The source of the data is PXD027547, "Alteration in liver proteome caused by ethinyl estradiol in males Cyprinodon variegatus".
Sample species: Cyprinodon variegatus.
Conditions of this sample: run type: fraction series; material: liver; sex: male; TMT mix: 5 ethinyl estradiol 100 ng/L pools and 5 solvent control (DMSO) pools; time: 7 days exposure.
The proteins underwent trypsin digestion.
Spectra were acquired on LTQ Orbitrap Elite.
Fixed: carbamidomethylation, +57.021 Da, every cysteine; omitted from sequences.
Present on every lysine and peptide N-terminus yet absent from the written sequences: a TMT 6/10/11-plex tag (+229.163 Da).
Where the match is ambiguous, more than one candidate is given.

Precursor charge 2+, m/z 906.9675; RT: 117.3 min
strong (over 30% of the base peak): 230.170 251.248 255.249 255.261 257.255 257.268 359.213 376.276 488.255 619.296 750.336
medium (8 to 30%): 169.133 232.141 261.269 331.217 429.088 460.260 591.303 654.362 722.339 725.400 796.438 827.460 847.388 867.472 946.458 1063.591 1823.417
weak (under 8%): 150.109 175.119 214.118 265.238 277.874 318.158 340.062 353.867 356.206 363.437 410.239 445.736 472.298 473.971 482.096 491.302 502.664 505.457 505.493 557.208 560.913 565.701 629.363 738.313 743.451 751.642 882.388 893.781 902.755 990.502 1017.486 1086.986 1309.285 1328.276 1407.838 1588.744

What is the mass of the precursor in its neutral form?
Neutral mass: 1811.920 Da; formula: (m/z − 1.00728) × 2.

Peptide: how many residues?
The peptide is 12 residues long.

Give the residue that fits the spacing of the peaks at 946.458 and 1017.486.
gap=71.028; residue=alanine (A); residue mass=71.037

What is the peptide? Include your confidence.
EEMMPVAAAYDK 99%

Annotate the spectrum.
int. AAA 214.118 | cleaved tag 230.170 | a1 331.217 | b1 359.213 | y1 376.276 | int. PVAAA 410.239 | a2 460.260 | b2 488.255 | y2 491.302 | a3 591.303 | b3 619.296 | y3 654.362 | a4 722.339 | y4 725.400 | b4 750.336 | y5 796.438 | b5 847.388 | y6 867.472 | b6 946.458 | b7 1017.486 | y8 1063.591